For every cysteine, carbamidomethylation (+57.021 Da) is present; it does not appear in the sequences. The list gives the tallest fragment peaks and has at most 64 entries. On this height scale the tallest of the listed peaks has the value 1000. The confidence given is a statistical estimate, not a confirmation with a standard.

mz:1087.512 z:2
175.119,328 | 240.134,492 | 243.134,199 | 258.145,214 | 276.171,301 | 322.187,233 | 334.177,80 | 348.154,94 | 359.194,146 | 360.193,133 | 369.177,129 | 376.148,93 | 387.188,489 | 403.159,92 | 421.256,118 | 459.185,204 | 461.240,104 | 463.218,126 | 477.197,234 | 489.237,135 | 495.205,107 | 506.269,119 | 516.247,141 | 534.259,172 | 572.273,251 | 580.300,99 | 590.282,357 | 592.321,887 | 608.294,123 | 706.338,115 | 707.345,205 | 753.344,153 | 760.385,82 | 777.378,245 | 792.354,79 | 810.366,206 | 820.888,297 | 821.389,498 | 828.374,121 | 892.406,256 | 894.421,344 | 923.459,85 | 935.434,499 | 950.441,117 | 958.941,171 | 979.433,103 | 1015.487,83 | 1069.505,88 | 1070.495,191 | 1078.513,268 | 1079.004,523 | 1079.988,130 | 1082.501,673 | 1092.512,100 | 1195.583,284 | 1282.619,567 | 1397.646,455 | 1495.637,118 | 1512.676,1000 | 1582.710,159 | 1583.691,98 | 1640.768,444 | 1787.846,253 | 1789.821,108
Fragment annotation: y1 at 175.12, b3-18 at 240.13, int(IE) at 243.13, b3 at 258.15, int(FK) at 276.17, y2 at 322.19, a4 at 359.19, b4-18 at 369.18, b4 at 387.19, y3 at 421.26, int(DSLF) at 463.22, b5-18 at 516.25, b5 at 534.26, y5 at 592.32, y6 at 707.35, b7 at 777.38, y14^2 at 820.89, y7 at 821.39, b8 at 892.41, y15^2 at 894.42, y8 at 935.43, y16^2 at 958.94, b9 at 979.43, y17^2 at 1015.49, p-18^2 at 1078.51, p-17^2 at 1079.00, y9 at 1082.50, b10 at 1092.51, y10 at 1195.58, y11 at 1282.62, y12 at 1397.65, y13-17 at 1495.64, y13 at 1512.68, b14 at 1582.71, y14 at 1640.77, y15 at 1787.85
Sequence: GSIEFKDDSLFNNN[Deamidated]GNVFR
Reliability: firm
Elemental formula: C95H140N26O33
Bonds covered: 16 of 18
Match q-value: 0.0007
Species: Ectocarpus siliculosus
Neutral mass: 2173.009 Da
Order taken from the database: G1-S2, G15-N16

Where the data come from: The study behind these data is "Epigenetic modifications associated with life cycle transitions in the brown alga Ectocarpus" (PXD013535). This one is from Ectocarpus siliculosus. Recorded for this sample: strain: Ec32; material: histones from isolated nuclei; extract: acid-extracted histones, SDS-PAGE gel band, protease digest. Digestion of the proteins employed trypsin. Setup: Q Exactive HF-X, HCD.